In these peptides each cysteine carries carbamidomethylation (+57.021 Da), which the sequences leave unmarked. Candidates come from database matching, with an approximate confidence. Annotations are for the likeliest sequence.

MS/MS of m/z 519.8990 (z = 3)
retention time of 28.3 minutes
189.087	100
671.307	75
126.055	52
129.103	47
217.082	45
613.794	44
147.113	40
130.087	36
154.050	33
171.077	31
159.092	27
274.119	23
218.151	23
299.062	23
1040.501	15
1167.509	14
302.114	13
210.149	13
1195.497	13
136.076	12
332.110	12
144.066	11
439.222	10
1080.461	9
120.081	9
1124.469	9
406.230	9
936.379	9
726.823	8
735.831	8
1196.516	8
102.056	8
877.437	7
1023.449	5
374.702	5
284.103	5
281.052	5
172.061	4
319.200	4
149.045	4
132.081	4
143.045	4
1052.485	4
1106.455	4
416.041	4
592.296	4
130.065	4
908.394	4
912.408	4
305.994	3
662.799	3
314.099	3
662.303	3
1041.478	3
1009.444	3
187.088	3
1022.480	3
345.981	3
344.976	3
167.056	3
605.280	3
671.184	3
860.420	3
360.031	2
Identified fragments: 147.113 = y(1), 218.151 = y(2), 319.200 = y(3), 406.230 = y(4), 592.296 = y(6), 374.702 = y(7) 2+, 877.437 = y(8), 439.222 = y(8) 2+, 1040.501 = y(9), 613.794 = y(10) 2+, 671.307 = y(11) 2+, 735.831 = y(12) 2+, 217.082 = b(2), 332.110 = b(3), 129.103 = y(1)-H2O, 130.087 = y(1)-NH3, 860.420 = y(8)-NH3, 605.280 = y(10)-NH3 2+, 662.303 = y(11)-H2O 2+, 662.799 = y(11)-NH3 2+, 726.823 = y(12)-H2O 2+, 314.099 = b(3)-H2O, 189.087 = a(2), 274.119 = int. DW-CO, 302.114 = int. DW, 102.056 = Imm-E, 136.076 = Imm-Y, 159.092 = Imm-W
Best candidate: SEDWYERGESTAK
Confidence in the match: high, 99%
Could also be: -
Modified residues: none; Calculated mass: 1556.6743 Da; Error: +0.5 ppm; Explained intensity: 65%; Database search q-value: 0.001; From protein: Uncharacterized protein (CD630_15810, Q186D6); Residues: 8-20

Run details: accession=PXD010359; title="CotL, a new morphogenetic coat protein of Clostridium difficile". The sample material stems from Clostridioides difficile 630. Recorded for this sample: strain: 630; material: spores; extract: total spore proteins, urea 8 M. Peptides were produced with trypsin as the protease. Precursors were fragmented using HCD; instrument: Q Exactive HF.